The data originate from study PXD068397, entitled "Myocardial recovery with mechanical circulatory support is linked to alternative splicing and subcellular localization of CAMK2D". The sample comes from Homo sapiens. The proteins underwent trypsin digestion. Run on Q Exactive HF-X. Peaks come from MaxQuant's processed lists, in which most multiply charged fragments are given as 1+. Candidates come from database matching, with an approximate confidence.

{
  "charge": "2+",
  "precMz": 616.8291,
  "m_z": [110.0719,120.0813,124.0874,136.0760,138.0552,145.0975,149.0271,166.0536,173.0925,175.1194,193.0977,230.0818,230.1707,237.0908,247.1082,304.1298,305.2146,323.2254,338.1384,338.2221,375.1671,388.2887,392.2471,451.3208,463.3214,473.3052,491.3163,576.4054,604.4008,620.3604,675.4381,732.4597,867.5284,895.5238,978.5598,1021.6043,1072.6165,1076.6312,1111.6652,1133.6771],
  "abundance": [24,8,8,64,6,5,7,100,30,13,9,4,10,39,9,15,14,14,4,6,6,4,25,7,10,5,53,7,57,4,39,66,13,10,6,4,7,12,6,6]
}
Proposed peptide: [+304.2071]-SVIAGYTAM[+15.9949]
Confidence: 99%
PTMs: a TMTpro tag on the N-terminus and oxidation on M9
Molecular formula: C48[13C]7H90N10[15N]2O17S
Protein's organism: Homo sapiens
Observed mass: 1231.644 Da
Cleavage: one end was not made by the enzyme
What each peak is:
136.0760	imm Y
166.0536	y1
173.0925	y2-CH4SO
237.0908	y2
305.2146	intact tag
338.1384	y3
392.2471	b1
463.3214	a2
473.3052	b2-H2O
491.3163	b2
576.4054	a3
604.4008	b3
675.4381	b4
732.4597	b5
867.5284	a6
895.5238	b6
978.5598	b7-H2O